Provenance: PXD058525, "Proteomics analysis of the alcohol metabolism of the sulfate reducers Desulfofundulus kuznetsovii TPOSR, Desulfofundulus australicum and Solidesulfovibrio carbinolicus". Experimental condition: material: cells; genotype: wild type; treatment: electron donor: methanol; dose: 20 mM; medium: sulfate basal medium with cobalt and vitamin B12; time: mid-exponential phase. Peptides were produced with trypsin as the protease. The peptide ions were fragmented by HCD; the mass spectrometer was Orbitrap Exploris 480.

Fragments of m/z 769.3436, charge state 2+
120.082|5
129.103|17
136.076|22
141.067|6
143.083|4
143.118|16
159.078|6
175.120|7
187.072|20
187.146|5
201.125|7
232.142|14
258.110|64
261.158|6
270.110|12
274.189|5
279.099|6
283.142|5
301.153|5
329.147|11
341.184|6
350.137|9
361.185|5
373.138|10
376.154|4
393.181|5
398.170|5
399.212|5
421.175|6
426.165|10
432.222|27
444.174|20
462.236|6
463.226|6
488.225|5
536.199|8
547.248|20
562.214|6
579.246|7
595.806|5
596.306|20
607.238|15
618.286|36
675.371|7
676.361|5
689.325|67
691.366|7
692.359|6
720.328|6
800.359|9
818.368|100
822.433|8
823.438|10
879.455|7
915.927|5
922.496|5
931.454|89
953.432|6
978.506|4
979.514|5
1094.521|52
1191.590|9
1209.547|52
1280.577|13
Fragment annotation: 818.368 is y8, 931.454 is y9, 689.325 is y7, 258.110 is b3, 1209.547 is y11, 1094.521 is y10, 618.286 is y6, 432.222 is y4, 136.076 is imm(Y), 547.248 is y5, 444.174 is b5, 187.072 is b2, 607.238 is b6, 232.142 is y2, 1280.577 is y12, 329.147 is b4, 373.138 is int DAAD, 426.165 is b5-H2O, 350.137 is int ADY, 800.359 is y8-H2O, 175.120 is y1, 579.246 is a6, 279.099 is int DY, 159.078 is a2, 720.328 is b7, 421.175 is int AADY, 361.185 is y3, 301.153 is a4, 143.083 is int AA
Top hit: ADAADYLEAADAEGR
Chance of being right: 99%
Modifications: none
Molecular formula: C63H96N18O27
Calculated mass: 1536.6692 Da
Precursor error: +2.2 ppm
Matched intensity: 74%
Bonds covered: 13 of 14
Precursor neutral mass: 1536.673 Da